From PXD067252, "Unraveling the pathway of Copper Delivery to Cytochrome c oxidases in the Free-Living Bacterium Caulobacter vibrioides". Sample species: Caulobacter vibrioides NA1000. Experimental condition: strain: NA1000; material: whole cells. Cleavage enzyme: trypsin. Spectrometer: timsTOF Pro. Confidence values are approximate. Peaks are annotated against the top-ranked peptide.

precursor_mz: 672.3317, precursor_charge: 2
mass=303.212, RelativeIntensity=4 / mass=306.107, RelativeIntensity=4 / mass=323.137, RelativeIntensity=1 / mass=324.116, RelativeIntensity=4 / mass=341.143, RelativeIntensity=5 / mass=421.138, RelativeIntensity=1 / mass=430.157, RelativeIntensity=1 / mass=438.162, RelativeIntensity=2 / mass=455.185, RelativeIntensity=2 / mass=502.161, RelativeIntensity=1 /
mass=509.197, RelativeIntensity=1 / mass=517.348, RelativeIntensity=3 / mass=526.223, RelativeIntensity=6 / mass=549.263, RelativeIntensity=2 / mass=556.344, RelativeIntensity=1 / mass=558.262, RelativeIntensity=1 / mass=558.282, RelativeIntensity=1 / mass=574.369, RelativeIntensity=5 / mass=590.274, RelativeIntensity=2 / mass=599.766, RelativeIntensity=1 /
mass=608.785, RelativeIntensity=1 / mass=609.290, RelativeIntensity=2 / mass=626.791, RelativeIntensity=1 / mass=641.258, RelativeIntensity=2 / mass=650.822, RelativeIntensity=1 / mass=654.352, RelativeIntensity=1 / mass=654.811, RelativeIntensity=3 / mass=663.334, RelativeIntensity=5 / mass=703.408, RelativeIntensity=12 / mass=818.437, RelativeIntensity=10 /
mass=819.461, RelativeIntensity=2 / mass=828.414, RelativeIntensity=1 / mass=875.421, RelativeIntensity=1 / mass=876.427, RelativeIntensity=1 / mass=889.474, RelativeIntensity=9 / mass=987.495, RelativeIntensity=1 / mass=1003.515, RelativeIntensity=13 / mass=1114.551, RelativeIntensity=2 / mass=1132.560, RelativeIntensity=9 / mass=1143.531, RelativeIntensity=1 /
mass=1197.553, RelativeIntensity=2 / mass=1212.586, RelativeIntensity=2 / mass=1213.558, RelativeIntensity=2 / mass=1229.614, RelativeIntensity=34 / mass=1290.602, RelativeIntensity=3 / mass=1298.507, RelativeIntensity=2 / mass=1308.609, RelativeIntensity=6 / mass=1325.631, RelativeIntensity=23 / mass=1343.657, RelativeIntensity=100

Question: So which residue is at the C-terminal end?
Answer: K, that is, lysine.

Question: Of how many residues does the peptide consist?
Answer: 12 residues in total.

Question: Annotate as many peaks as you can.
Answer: y2 303.212; b3-H2O 323.137; b3-NH3 324.116; b3 341.143; internal-ENAD 430.157; b4-NH3 438.162; b4 455.185; b5-NH3 509.197; y4 517.348; b5 526.223; y10-NH3++ 558.262; y5 574.369; b11-H2O++ 590.274; b6 641.258; precursor-H2O++ 663.334; y6 703.408; y7 818.437; y8 889.474; y9 1003.515; y10-H2O 1114.551; y10 1132.560; b11 1197.553; y11-NH3 1212.586; y11 1229.614; precursor 1343.657

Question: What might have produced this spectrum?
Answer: NPENADEGTIRK (0.99)

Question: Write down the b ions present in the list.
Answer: b3, b4, b5, b6 and b11.

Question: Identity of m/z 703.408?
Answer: The ion observed at m/z 703.408 is y6. It represents the last 6 residues (EGTIRK), charge 1+.